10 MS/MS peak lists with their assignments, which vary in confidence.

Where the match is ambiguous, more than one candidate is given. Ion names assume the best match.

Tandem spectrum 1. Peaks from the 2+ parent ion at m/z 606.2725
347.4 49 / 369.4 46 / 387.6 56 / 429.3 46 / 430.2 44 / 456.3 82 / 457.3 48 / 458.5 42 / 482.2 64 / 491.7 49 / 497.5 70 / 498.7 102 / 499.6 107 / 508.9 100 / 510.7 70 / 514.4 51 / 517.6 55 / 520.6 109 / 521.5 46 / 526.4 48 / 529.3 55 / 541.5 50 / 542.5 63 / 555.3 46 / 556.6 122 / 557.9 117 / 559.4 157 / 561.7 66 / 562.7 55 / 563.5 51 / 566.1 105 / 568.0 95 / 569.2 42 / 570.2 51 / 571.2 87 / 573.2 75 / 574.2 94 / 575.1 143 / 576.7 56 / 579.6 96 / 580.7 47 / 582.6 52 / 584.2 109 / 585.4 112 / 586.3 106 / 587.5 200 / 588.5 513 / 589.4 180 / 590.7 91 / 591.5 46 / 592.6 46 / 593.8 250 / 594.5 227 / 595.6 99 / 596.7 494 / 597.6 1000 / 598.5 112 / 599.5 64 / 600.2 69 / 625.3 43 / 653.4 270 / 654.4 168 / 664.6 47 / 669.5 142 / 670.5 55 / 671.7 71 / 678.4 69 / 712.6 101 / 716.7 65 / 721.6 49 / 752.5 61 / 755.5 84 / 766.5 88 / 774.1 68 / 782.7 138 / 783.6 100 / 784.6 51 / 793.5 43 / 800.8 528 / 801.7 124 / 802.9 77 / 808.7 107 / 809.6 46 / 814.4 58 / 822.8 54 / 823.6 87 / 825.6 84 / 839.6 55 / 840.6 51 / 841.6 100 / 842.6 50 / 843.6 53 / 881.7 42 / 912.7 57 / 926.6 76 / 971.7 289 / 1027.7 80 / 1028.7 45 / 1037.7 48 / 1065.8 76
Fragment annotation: 541.5 (b6-H2O), 556.6 (y4), 559.4 (b6), 597.6 (parent-H2O²⁺), 653.4 (y5), 782.7 (y6), 839.6 (y7), 926.6 (y8)
Top candidate: VGESGEPSMYR [90%]

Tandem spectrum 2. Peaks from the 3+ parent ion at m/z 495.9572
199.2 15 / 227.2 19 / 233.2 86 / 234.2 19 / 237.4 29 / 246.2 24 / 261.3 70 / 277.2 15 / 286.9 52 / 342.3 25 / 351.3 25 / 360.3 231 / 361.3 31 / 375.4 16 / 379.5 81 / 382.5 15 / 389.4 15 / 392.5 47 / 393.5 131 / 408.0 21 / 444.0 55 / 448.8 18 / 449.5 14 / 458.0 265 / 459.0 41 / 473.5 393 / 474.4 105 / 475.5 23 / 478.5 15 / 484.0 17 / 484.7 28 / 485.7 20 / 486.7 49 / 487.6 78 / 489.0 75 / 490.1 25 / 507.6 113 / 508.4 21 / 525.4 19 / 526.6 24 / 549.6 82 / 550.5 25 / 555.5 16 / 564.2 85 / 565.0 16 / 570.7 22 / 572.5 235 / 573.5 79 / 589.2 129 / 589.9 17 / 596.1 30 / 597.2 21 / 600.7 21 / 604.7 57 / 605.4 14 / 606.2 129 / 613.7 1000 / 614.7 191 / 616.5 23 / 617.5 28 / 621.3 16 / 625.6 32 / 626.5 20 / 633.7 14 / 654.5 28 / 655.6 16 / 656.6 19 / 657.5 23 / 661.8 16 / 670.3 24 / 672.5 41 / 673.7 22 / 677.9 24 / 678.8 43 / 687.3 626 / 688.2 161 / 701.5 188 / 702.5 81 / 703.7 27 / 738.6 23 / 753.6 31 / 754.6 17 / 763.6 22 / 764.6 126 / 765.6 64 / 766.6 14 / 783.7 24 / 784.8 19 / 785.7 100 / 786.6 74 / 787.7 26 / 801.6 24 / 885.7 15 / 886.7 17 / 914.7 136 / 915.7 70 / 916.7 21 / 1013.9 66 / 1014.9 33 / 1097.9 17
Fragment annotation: 233.2 (a2), 246.2 (y2), 261.3 (b2), 286.9 (y5²⁺), 351.3 (y6²⁺), 360.3 (y3), 361.3 (y3 iso1), 393.5 (b6²⁺), 408.0 (y7²⁺), 458.0 (b7²⁺), 473.5 (y4), 474.4 (y4 iso1), 507.6 (b8²⁺), 549.6 (y9²⁺), 564.2 (b9²⁺), 572.5 (y5), 573.5 (y5 iso1), 613.7 (y10²⁺), 654.5 (b5-H2O), 672.5 (b5), 673.7 (b5 iso1), 687.3 (y11²⁺), 701.5 (y6), 702.5 (y6 iso1), 785.7 (b6), 914.7 (b7), 915.7 (b7 iso1), 1013.9 (b8), 1014.9 (b8 iso1)
Top candidate: IFKPWLEVLNAR [99%]

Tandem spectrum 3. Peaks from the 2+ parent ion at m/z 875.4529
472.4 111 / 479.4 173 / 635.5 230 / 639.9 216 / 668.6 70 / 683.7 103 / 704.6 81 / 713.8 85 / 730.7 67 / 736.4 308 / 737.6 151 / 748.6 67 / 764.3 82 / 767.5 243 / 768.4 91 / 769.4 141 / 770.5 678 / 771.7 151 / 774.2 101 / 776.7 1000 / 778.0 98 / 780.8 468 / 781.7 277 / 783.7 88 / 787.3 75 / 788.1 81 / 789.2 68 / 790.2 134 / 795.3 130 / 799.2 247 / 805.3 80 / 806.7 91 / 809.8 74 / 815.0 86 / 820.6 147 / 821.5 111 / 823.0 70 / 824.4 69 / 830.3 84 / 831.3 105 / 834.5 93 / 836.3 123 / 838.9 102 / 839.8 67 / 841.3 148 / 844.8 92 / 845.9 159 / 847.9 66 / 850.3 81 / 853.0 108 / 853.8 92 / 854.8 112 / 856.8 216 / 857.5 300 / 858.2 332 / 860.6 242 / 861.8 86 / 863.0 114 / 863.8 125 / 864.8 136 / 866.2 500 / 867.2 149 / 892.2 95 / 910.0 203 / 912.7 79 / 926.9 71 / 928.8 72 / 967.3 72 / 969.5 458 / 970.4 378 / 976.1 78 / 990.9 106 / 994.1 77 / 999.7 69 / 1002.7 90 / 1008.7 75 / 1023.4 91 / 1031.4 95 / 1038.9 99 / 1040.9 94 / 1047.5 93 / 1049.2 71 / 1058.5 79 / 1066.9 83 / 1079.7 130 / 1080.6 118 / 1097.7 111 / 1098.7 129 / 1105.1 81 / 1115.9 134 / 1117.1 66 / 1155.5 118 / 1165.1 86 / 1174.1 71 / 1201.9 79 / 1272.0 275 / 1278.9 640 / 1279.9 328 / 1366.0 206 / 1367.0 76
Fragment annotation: 472.4 (b4), 479.4 (y4), 635.5 (y6), 683.7 (y13²⁺), 730.7 (y7-H2O), 748.6 (y7), 776.7 (y14²⁺), 866.2 (parent-H2O²⁺), 1002.7 (b9), 1066.9 (y10), 1098.7 (b10-NH3), 1115.9 (b10), 1117.1 (b10 iso1), 1272.0 (b12), 1278.9 (y12), 1279.9 (y12 iso1), 1366.0 (y13), 1367.0 (y13 iso1)
Top candidate: VVWSPDGNFIGVAFNK [90%]

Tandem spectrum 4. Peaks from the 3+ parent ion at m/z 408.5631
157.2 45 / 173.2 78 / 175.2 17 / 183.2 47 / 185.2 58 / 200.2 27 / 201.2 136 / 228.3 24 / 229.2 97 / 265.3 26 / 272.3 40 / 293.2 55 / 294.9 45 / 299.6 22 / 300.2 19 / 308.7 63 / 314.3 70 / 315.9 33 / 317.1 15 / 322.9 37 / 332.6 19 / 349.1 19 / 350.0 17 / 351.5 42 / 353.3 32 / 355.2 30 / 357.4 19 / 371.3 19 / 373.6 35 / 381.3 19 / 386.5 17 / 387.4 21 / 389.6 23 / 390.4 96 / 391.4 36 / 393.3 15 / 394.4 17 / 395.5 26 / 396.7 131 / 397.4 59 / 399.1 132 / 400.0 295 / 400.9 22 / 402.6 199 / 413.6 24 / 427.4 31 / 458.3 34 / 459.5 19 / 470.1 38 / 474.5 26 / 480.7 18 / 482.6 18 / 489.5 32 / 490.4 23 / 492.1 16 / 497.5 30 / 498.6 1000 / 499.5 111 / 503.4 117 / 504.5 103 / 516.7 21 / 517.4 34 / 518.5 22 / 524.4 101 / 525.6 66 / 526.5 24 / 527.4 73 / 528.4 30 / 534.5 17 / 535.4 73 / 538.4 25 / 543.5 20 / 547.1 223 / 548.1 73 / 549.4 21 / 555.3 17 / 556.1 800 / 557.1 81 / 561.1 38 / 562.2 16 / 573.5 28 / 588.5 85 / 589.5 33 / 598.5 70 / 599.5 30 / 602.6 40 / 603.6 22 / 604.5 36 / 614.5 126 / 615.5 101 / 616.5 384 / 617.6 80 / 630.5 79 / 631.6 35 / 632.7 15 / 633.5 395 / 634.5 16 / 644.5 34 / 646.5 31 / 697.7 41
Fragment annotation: 201.2 (a2), 229.2 (b2), 399.1 (b4), 498.6 (y9²⁺), 527.4 (b5), 528.4 (b5 iso1), 556.1 (y10²⁺), 598.5 (y5), 599.5 (y5 iso1)
Top candidate: LDGLQVTNHVK [99%]

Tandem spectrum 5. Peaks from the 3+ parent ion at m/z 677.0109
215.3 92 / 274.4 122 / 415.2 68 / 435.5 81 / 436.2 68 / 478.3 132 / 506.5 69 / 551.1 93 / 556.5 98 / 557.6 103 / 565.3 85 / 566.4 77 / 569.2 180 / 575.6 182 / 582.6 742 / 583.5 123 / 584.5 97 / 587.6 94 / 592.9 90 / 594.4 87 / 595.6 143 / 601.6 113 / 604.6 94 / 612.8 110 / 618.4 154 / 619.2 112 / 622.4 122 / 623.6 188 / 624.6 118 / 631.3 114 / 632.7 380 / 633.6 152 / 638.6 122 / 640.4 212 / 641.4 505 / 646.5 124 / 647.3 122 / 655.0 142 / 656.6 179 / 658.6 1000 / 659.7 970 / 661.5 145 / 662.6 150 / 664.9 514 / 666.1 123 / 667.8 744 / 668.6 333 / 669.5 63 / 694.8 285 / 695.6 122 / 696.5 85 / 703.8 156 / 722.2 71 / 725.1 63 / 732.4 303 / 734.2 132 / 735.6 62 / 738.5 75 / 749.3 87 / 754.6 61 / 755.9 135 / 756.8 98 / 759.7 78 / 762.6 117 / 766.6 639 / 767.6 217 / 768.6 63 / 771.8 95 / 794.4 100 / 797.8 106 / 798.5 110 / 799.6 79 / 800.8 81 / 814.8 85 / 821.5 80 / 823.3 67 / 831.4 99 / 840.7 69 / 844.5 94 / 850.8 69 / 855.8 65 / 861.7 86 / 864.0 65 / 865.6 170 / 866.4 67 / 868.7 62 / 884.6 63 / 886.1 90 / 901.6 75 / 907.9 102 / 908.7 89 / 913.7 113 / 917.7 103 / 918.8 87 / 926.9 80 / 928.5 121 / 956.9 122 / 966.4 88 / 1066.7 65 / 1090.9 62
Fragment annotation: 215.3 (b2), 415.2 (b4), 435.5 (y3), 582.6 (b10²⁺), 632.7 (b11²⁺), 641.4 (b6), 667.8 (b12²⁺), 732.4 (b13²⁺), 766.6 (y6), 767.6 (y6 iso1), 865.6 (y7), 866.4 (y7 iso1)
Top candidate: DVAELITM[Oxidation]QFVAEMFLR [90%]

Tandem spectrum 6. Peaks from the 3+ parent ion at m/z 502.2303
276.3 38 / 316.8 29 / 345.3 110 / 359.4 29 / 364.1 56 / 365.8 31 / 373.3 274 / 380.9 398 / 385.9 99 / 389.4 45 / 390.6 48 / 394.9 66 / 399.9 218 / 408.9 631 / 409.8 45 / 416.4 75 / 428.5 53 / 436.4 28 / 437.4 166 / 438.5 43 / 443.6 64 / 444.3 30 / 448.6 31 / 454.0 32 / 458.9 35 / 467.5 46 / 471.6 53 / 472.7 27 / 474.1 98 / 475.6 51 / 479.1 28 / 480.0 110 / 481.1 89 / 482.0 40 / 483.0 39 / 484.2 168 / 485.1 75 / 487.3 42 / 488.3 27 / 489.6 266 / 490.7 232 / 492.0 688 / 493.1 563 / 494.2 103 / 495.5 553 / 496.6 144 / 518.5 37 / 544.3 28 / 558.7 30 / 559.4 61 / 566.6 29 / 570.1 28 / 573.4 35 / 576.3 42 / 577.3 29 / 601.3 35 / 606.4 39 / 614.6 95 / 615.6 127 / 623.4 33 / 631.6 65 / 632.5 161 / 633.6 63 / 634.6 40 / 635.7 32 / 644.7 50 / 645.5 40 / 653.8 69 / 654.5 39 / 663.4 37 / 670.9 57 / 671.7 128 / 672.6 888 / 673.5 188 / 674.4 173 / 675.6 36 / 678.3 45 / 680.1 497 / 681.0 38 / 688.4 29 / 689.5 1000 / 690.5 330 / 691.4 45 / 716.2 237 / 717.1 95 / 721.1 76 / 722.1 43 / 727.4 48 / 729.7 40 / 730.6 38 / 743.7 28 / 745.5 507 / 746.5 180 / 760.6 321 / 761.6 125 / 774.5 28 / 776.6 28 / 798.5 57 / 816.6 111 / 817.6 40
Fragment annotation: 437.4 (y9²⁺), 474.1 (b10²⁺), 615.6 (b13²⁺), 680.1 (b14²⁺)
Top candidate: EGDSDQAAATSPVEK [80%]

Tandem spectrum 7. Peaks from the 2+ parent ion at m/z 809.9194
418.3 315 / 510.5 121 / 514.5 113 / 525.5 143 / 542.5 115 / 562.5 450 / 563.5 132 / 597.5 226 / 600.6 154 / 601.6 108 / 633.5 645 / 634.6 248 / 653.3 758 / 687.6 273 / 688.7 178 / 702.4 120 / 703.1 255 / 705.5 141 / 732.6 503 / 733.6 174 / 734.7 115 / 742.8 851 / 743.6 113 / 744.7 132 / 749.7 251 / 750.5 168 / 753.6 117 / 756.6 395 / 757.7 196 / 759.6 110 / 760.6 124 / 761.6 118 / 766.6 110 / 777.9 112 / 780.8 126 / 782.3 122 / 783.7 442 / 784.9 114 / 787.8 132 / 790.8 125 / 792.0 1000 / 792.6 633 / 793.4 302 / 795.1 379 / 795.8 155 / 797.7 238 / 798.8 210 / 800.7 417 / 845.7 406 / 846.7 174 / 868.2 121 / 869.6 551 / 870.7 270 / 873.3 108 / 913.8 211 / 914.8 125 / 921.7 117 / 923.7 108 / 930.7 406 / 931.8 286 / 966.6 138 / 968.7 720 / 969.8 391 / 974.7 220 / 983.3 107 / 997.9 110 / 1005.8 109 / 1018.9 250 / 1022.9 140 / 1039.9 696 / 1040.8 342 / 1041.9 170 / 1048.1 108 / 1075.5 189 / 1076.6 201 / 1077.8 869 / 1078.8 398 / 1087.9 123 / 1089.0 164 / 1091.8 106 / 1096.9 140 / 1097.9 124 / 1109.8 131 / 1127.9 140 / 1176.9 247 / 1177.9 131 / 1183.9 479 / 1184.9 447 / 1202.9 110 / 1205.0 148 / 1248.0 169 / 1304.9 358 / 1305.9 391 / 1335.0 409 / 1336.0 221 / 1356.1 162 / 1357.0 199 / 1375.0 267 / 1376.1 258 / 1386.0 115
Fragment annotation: 510.5 (y4), 514.5 (a6), 525.5 (b6-NH3), 542.5 (b6), 597.5 (y5), 766.6 (y6-NH3), 783.7 (y6), 930.7 (y7), 931.8 (y7 iso1), 1022.9 (b9), 1077.8 (y8), 1078.8 (y8 iso1), 1091.8 (b10-H2O), 1109.8 (b10), 1176.9 (y9), 1177.9 (y9 iso1), 1248.0 (y10), 1335.0 (y11), 1336.0 (y11 iso1), 1386.0 (b12)
Top candidate: NGLSAVFFWSYISK [90%]

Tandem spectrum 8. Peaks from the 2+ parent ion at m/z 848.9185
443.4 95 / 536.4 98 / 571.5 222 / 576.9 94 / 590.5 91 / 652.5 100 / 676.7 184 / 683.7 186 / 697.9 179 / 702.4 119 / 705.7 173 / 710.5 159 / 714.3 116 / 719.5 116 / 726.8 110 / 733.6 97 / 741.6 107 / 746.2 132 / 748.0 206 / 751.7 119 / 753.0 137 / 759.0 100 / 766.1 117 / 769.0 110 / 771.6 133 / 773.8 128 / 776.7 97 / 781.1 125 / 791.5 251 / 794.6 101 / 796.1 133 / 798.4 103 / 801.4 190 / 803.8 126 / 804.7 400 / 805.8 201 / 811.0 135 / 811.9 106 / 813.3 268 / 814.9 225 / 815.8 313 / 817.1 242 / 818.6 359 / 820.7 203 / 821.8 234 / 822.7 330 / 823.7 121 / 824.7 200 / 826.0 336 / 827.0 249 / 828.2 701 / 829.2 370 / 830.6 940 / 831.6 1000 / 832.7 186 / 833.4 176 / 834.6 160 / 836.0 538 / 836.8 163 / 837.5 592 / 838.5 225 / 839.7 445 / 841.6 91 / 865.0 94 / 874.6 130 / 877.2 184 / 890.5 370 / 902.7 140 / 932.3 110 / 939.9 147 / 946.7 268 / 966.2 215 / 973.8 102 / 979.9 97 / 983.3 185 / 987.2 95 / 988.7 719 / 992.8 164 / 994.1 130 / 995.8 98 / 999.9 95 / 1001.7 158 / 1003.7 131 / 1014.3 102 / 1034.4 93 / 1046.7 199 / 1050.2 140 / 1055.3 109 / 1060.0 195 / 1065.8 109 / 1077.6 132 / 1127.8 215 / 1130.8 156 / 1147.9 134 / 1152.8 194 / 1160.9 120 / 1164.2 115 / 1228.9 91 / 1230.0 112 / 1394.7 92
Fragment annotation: 818.6 (y7), 839.7 (parent-H2O²⁺), 1130.8 (y10)
Top candidate: FQQYALQLDATNER [90%]
Organism: Selaginella moellendorffii

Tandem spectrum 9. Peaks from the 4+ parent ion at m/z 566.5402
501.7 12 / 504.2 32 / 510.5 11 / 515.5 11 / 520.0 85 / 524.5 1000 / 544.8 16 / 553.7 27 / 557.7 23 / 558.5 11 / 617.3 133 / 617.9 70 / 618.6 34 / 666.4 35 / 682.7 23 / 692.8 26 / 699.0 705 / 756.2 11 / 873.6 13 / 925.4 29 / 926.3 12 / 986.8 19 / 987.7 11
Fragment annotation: 553.7 (y11²⁺), 617.3 (y18³⁺), 617.9 (y12²⁺), 666.4 (b7), 682.7 (y13²⁺), 925.4 (y18²⁺)
Top candidate: GLPFPPGSFEEVAMVGVHHAGK [90%]

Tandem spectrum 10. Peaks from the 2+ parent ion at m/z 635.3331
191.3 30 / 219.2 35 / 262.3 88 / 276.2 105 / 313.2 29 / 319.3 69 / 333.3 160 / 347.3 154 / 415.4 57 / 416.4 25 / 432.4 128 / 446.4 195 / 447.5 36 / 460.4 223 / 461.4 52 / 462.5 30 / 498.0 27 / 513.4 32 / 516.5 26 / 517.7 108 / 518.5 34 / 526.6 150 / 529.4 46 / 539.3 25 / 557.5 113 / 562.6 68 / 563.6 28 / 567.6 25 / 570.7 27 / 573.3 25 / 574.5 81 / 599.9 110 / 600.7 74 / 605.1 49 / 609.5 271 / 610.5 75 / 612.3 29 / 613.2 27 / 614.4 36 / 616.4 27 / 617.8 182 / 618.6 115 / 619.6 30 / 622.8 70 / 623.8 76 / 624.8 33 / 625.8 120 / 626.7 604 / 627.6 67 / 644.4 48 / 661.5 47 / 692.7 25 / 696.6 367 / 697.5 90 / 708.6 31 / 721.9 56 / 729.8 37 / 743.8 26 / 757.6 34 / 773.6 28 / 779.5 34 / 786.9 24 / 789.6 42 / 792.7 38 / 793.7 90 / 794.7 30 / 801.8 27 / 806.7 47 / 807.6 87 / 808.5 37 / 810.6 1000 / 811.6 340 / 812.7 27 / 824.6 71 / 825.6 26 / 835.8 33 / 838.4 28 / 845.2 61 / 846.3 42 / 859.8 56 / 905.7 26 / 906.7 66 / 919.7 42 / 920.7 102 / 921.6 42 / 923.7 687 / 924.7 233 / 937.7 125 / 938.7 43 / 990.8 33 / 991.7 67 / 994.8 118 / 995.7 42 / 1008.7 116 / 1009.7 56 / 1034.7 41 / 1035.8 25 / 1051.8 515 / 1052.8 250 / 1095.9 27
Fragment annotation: 191.3 (a2), 262.3 (y2), 276.2 (b3), 319.3 (a4), 333.3 (y3), 347.3 (b4), 432.4 (a5), 446.4 (y4), 447.5 (y4 iso1), 460.4 (b5), 461.4 (b5 iso1), 517.7 (y10-H2O²⁺), 526.6 (y10²⁺), 557.5 (b6-NH3), 574.5 (b6), 599.9 (y11²⁺), 609.5 (y5), 610.5 (y5 iso1), 626.7 (parent-H2O²⁺), 661.5 (b7), 696.6 (y6), 697.5 (y6 iso1), 792.7 (y7-H2O), 807.6 (b8-NH3), 808.5 (b8-NH3 iso1), 810.6 (y7), 811.6 (y7 iso1), 824.6 (b8), 825.6 (b8 iso1), 905.7 (y8-H2O), 919.7 (b9-H2O), 920.7 (b9-NH3), 921.6 (b9-NH3 iso1), 923.7 (y8), 924.7 (y8 iso1), 937.7 (b9), 938.7 (b9 iso1), 990.8 (b10-H2O), 991.7 (b10-NH3), 994.8 (y9), 995.7 (y9 iso1), 1008.7 (b10), 1009.7 (b10 iso1), 1034.7 (y10-NH3), 1035.8 (y10-NH3 iso1), 1051.8 (y10), 1052.8 (y10 iso1), 1095.9 (b11)
Top candidate: AFGALNSYLASR [99%]

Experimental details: Source species: Selaginella moellendorffii. Digestion was done with trypsin. The mass spectrometer used for acquisition was Orbitrap Fusion Lumos. The fragment scans are low resolution (about ±0.5 m/z).